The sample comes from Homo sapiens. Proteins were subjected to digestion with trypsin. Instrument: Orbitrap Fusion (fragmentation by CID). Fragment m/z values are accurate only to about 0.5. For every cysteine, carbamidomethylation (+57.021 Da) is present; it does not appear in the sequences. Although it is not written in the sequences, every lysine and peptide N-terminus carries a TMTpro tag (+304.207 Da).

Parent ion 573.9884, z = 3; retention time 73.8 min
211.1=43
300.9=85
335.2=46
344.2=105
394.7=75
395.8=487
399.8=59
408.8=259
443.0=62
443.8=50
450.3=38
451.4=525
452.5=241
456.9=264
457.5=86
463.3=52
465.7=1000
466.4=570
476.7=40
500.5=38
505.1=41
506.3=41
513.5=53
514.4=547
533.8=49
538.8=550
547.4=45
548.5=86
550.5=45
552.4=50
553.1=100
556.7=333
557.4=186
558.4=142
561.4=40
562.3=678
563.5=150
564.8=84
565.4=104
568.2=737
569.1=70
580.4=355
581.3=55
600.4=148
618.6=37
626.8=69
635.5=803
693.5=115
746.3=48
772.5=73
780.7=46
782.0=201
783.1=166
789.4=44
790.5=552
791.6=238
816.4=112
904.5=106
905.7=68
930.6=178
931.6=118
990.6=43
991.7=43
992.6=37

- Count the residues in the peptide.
  Its length is 10 residues.

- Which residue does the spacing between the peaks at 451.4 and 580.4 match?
  Taking the difference yields 129.0, in agreement with glutamate (E), residue mass 129.0.

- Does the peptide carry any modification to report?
  Nope.

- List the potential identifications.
  SAHSENPLEK (99%)

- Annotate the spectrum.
  451.4 [y1]; 580.4 [y2]; 693.5 [y3]; 790.5 [y4]; 395.8 [y4(2+)]; 904.5 [y5]; 463.3 [b2]; 600.4 [b3]; 300.9 [b3(2+)]; 344.2 [b4(2+)]; 816.4 [b5]; 408.8 [b5(2+)]; 930.6 [b6]; 465.7 [b6(2+)]; 514.4 [b7(2+)]; 635.5 [b9(2+)]; 772.5 [y4-18]; 399.8 [b5-18(2+)]; 456.9 [b6-18(2+)]; 568.2 [parent-18(3+)]; 581.3 [y2 iso1]; 791.6 [y4 iso1]; 905.7 [y5 iso1]; 931.6 [b6 iso1]

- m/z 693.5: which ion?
  At m/z 693.5 the ion is y3, which denotes the last 3 residues (LEK), charge 1+.

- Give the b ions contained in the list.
  b2, b3, b4, b5, b6, b7 and b9.

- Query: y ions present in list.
  y1, y2, y3, y4 and y5.

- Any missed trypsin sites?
  None.